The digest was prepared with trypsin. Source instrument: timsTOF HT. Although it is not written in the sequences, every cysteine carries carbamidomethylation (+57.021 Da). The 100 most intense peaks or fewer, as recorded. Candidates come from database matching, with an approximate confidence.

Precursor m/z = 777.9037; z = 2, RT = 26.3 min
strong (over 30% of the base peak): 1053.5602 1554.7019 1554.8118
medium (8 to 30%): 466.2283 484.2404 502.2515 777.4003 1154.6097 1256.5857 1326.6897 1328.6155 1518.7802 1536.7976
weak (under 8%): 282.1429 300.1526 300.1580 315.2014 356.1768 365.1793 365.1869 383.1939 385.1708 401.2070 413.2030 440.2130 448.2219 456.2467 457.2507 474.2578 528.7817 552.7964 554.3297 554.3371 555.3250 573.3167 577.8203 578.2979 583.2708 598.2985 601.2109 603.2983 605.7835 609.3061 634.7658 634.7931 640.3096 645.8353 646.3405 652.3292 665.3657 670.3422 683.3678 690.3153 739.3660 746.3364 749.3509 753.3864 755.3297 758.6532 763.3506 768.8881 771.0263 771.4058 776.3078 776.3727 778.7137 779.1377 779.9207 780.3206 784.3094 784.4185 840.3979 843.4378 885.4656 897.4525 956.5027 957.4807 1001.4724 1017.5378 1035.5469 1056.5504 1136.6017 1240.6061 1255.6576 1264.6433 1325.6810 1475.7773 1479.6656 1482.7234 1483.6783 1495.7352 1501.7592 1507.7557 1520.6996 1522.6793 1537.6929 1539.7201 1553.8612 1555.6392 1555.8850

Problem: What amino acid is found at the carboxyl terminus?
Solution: Lysine (K).

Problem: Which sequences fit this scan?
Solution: EVATTPATTEPAAPAK
ID confidence: secure

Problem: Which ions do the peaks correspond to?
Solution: 282.1429 -> b3-H2O, 300.1580 -> b3, 315.2014 -> y3, 383.1939 -> b4-H2O, 401.2070 -> b4, 474.2578 -> a5, 484.2404 -> b5-H2O, 502.2515 -> b5, 554.3297 -> y6, 652.3292 -> b7-H2O, 665.3657 -> y7-H2O, 670.3422 -> b7, 683.3678 -> y7, 753.3864 -> b8-H2O, 768.8881 -> p-H2O^2+, 784.4185 -> y8, 885.4656 -> y9, 956.5027 -> y10, 1001.4724 -> b10, 1035.5469 -> y11-H2O, 1053.5602 -> y11, 1136.6017 -> y12-H2O, 1154.6097 -> y12, 1240.6061 -> b13, 1255.6576 -> y13, 1326.6897 -> y14